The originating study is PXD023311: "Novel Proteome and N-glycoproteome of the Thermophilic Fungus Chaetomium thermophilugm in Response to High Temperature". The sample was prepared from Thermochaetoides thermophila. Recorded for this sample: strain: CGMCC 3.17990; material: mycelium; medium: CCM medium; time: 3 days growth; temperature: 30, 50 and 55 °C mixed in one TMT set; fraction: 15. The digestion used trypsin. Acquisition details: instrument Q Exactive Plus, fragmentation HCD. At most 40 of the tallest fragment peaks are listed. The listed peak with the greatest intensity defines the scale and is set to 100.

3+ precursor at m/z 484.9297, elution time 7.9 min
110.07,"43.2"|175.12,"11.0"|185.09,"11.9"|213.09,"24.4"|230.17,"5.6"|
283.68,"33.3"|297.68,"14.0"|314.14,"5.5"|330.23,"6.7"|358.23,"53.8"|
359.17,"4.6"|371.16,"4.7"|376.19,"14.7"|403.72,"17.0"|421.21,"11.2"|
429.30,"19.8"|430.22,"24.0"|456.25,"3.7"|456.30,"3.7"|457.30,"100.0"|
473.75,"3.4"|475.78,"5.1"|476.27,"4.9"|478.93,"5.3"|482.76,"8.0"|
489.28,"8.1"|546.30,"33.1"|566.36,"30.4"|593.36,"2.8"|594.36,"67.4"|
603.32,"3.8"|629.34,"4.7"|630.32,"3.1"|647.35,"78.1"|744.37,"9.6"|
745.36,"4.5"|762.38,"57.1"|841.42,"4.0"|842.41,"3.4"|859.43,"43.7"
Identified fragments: {"110.07": "imm H", "175.12": "y1", "185.09": "internal PD-CO", "213.09": "internal PD", "230.17": "cleaved tag", "297.68": "b3(2+)", "314.14": "internal PDT", "330.23": "a1", "358.23": "b1", "359.17": "y3-NH3", "371.16": "internal PDTG", "376.19": "y3", "403.72": "b5(2+)", "421.21": "y8-H2O(2+)", "429.30": "a2", "430.22": "y8(2+)", "457.30": "b2", "473.75": "b7-H2O(2+)", "478.93": "p-H2O(3+)", "482.76": "b7(2+)", "489.28": "y4", "546.30": "y5", "566.36": "a3", "594.36": "b3", "629.34": "y6-H2O", "630.32": "y6-NH3", "647.35": "y6", "744.37": "y7-H2O", "762.38": "y7", "841.42": "y8-H2O", "859.43": "y8"}
Best hit: (tmt)-QVHPDTGISNR
Chance of being right: 0.99
Molecular formula: C58[13C]4H102N19[15N]O20
Monoisotopic mass: 1451.7684 Da
Error: -0.8 ppm
Matched intensity: 92%
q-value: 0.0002
From protein: Histone H2B (CTHT_0048210, G0SAY2)
Location: 61-71
Measured neutral mass: 1451.767 Da